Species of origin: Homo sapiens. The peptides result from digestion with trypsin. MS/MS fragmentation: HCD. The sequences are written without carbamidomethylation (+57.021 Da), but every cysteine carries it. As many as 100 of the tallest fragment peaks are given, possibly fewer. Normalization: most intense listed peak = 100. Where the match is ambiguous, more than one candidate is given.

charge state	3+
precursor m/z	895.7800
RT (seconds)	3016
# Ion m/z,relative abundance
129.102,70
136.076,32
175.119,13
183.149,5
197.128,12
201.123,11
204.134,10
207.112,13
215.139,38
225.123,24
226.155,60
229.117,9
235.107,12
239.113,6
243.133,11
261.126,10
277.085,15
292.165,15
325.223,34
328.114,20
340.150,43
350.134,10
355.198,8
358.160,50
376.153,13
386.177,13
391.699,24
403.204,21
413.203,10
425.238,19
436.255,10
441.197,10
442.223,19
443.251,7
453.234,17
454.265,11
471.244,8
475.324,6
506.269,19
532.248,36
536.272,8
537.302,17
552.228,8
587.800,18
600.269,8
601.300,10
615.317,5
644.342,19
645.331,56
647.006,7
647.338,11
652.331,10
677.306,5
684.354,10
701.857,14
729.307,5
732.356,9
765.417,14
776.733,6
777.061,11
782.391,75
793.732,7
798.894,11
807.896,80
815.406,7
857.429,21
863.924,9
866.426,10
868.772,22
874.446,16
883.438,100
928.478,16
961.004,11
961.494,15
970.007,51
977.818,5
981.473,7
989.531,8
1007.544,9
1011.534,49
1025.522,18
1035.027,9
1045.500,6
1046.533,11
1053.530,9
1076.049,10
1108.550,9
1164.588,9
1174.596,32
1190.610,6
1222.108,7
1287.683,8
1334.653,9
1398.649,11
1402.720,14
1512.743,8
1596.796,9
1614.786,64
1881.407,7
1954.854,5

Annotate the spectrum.
883.438 → y_7
807.896 → y_13^2+
782.391 → y_6
1614.786 → y_13
226.155 → int(PK)
645.331 → y_5
970.007 → y_16^2+
358.160 → b_3
1011.534 → y_8
340.150 → b_3-H2O
215.139 → a_2
532.248 → y_4
325.223 → int(PKV)
136.076 → imm(Y)
1174.596 → y_9
391.699 → y_6^2+
225.123 → b_2-H2O
403.204 → y_3
857.429 → y_14^2+
328.114 → int(PDD)
506.269 → y_8^2+
442.223 → y_7^2+
644.342 → y_10^2+
1025.522 → y_17-H2O^2+
587.800 → y_9^2+
537.302 → int(PKVPD)
453.234 → b_4-H2O
874.446 → precursor-CH4SO^3+
961.494 → y_16-NH3^2+
277.085 → int(M(ox)E)
292.165 → int(YK)
1402.720 → y_11
701.857 → y_11^2+
376.153 → int(DIM(ox))
175.119 → y_1
386.177 → y_3-NH3
197.128 → int(VP)
201.123 → int(LD-CO)
1398.649 → b_12
454.265 → int(EPKV)
243.133 → b_2
798.894 → y_13-H2O^2+
961.004 → y_16-H2O^2+
441.197 → int(PDDI)
652.331 → int(PKVPDD)
261.126 → int(IM(ox))
1334.653 → b_12-CH4SO
1164.588 → y_19^2+
732.356 → int(PDDIYK)
1007.544 → b_9-CH4SO
1053.530 → b_9-H2O
229.117 → int(LD)
1287.683 → y_10
471.244 → b_4
600.269 → b_5-H2O
536.272 → b_9^2+
355.198 → int(EPK)
1222.108 → y_20^2+
443.251 → a_4
239.113 → int(TH)
729.307 → b_6-H2O

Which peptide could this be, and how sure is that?
#1 ELDIM(ox)EPKVPDDIYKTHLENNR - 0.99

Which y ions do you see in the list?
y1, y3, y4, y5, y6, y7, y8, y9, y10, y11, y13, y14, y16, y19 and y20.

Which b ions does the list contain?
b2, b3, b4, b9 and b12.

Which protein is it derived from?
26S proteasome non-ATPase regulatory subunit 2 (PSMD2, Q13200), residues 336 to 357.